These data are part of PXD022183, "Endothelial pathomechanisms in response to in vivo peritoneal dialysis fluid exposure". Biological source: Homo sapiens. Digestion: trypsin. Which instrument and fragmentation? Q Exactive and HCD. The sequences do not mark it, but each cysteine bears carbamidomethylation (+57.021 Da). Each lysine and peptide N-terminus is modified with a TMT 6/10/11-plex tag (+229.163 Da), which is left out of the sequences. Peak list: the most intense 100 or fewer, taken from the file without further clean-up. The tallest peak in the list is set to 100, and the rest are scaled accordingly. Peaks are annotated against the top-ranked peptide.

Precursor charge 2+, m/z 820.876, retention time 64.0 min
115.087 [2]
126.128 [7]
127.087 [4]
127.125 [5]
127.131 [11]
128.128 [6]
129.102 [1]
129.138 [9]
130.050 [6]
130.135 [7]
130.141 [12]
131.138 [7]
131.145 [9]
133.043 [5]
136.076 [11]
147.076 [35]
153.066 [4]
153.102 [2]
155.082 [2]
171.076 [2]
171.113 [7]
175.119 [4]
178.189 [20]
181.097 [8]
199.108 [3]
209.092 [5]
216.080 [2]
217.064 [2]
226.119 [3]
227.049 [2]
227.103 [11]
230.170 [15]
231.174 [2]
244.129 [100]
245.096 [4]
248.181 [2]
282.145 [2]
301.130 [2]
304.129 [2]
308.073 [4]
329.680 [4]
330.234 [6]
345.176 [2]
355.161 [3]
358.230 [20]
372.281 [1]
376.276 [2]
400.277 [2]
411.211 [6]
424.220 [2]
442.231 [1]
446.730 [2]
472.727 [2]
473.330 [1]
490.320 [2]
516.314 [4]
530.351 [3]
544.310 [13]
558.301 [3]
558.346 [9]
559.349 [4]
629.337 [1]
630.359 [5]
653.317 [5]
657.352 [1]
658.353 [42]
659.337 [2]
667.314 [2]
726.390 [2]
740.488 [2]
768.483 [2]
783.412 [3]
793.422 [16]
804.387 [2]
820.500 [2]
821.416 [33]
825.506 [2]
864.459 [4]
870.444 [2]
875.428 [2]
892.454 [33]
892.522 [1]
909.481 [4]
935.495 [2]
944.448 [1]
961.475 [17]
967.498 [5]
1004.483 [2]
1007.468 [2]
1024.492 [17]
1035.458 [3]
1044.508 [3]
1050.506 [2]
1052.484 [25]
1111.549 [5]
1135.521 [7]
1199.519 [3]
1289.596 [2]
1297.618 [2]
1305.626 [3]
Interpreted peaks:
126.13,tag reporter
127.13,tag reporter
127.13,tag reporter
128.13,tag reporter
129.14,tag reporter
130.14,tag reporter
130.14,tag reporter
131.14,tag reporter
131.15,tag reporter
133.04,imm(C(cam))
136.08,imm(Y)
147.08,y1
171.11,internal-PT-CO
181.10,internal-PT-H2O
199.11,internal-PT
226.12,y2-H2O
227.10,y2-NH3
230.17,whole tag
231.17,whole tag iso1
244.13,y2
245.10,internal-M[Oxidation]P
301.13,internal-WN
308.07,internal-CM[Oxidation]
330.23,a1
345.18,y3
358.23,b1
424.22,y4-H2O
442.23,y4
516.31,a2
544.31,b2
630.36,a3
658.35,b3
804.39,b4-NH3
864.46,a5
875.43,b5-NH3
892.45,b5
1024.49,a6
1035.46,b6-NH3
1052.48,b6
1135.52,b7-CH4SO
1199.52,b7
Peptide call: QWNYACM[Oxidation]PTPQ (very high, 99%)
Mods: oxidation on M7
Bond coverage: 9 of 10
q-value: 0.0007
Protein match: Dermatopontin (DPT, Q07507)
Order taken from the database: Y4-A5